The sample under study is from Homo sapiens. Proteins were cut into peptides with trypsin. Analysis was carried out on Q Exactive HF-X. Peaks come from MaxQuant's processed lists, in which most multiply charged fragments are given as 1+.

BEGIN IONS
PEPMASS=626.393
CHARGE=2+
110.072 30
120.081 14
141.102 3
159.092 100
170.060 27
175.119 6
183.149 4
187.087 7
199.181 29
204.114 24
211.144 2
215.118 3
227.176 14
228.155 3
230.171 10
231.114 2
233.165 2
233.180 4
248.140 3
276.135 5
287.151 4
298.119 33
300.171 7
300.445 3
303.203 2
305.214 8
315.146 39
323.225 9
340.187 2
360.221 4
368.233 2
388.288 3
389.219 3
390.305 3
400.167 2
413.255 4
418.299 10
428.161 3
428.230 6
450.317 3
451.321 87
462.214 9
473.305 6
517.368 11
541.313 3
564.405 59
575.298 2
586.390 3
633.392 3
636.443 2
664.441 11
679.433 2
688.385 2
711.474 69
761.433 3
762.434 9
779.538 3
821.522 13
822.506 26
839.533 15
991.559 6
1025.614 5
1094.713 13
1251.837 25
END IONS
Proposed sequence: IIWQFIK(tmtpro)
Confidence in the match: 0.98
Formula: C57[13C]7H99N11[15N]2O12
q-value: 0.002
Source protein: Isocitrate dehydrogenase [NADP], mitochondrial (IDH2, P48735)
Identified fragments: {"451.321": "y1", "564.405": "y2", "711.474": "y3", "839.533": "y4", "1025.614": "y5", "227.176": "b2", "413.255": "b3", "541.313": "b4", "688.385": "b5", "821.522": "y4-H2O", "822.506": "y4-NH3", "199.181": "a2", "248.140": "int. QF-CO", "276.135": "int. QF", "287.151": "int. WQ-CO", "300.171": "int. IW", "315.146": "int. WQ", "389.219": "int. QFI", "428.230": "int. IWQ", "462.214": "int. WQF", "575.298": "int. IWQF", "120.081": "F immonium", "159.092": "W immonium", "305.214": "tag ion"}